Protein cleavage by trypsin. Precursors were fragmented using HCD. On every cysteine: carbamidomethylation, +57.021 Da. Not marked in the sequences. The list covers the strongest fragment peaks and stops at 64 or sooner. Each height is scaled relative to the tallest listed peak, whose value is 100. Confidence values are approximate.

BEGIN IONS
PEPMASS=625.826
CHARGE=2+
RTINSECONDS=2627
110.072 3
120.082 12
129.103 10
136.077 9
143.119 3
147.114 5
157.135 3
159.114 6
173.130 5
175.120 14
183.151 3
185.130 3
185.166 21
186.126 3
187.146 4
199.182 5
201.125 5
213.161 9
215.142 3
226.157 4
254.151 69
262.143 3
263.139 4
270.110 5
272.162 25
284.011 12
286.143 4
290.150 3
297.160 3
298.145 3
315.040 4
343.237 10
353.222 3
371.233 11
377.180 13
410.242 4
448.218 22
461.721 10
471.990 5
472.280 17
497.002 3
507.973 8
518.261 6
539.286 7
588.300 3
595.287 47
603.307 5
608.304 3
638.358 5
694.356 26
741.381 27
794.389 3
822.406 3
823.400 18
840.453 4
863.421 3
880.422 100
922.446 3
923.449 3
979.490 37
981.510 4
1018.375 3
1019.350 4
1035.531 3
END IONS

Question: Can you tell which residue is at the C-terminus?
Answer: Arginine, i.e. R.

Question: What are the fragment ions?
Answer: 175.12 (y1), 290.15 (y2), 377.18 (y3), 448.22 (y4), 595.29 (y5), 694.36 (y6), 823.40 (y7), 880.42 (y8), 979.49 (y9), 272.16 (b3), 371.23 (b4), 254.15 (b3-H2O), 353.22 (b4-H2O), 410.24 (b5-H2O), 539.29 (b6-H2O), 638.36 (b7-H2O), 343.24 (a4), 185.17 (internal-IV-CO), 187.15 (internal-TI-CO), 213.16 (internal-IV), 215.14 (internal-TI), 286.14 (internal-VGE), 120.08 (imm. F)

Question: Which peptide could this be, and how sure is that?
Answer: GTIVGEVFASDR (confident, 99%)

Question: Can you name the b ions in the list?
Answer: b3 and b4.

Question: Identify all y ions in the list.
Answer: y1, y2, y3, y4, y5, y6, y7, y8 and y9.

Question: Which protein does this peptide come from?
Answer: Protocadherin Fat 4 (FAT4, Q6V0I7), residues 3314 to 3325.

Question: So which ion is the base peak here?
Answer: m/z 880.422 is y8: the last 8 residues (GEVFASDR), charge 1+.